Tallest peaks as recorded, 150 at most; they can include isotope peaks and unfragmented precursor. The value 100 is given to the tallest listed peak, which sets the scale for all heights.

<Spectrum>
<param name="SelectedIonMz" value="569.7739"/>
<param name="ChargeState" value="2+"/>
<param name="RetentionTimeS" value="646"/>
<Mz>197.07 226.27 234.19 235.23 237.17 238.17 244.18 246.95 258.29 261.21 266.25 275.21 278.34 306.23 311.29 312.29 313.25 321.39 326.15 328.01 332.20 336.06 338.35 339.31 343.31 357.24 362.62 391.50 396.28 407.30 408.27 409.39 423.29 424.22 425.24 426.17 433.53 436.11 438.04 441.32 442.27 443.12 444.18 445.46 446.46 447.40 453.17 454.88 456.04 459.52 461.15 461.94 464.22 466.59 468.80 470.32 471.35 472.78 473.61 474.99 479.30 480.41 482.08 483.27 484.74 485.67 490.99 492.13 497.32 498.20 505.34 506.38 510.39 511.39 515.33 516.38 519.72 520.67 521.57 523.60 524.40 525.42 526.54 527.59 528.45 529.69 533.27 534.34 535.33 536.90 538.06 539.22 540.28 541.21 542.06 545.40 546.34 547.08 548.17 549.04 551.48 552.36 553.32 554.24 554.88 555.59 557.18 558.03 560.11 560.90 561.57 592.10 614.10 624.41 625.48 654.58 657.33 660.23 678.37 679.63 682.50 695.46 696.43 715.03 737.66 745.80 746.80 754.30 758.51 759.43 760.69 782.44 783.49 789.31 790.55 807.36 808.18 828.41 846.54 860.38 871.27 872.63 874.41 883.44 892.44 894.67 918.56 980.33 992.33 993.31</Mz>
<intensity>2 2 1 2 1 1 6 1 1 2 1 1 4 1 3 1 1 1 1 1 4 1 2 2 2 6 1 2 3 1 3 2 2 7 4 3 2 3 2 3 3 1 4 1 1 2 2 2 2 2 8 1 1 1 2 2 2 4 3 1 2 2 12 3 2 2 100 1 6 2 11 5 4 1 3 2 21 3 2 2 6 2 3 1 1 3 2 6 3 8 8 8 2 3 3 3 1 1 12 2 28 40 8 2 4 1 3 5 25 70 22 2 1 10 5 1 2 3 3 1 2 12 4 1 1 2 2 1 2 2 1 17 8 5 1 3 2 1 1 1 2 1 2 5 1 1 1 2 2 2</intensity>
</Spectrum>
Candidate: TGPTSAYEGQK (0.99)
PTMs: none
Formula: C48H75N13O19
Theoretical neutral mass: 1137.5302 Da
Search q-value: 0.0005
Measured neutral mass: 1137.533 Da
Order not fixed by the main ion series: G9-K11
Assignments:
y3	332.20
b4	357.24
y4	461.15
y9-H2O++	482.08
y9++	490.99
b6-H2O	497.32
b6-H2O isotope	498.20
b6	515.33
y10++	519.72
precursor-H2O++	560.90
y5	624.41
y5 isotope	625.48
y6	695.46
y6 isotope	696.43
y7	782.44
y7 isotope	783.49
b8-H2O	789.31
b8	807.36
y8	883.44

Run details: In terms of species, the sample is from Magallana gigas. Recorded for this sample: material: gill mitochondria. Protease: trypsin. Ions fragmented via CID. Fragments were measured at unit resolution, so match them within 0.5 m/z.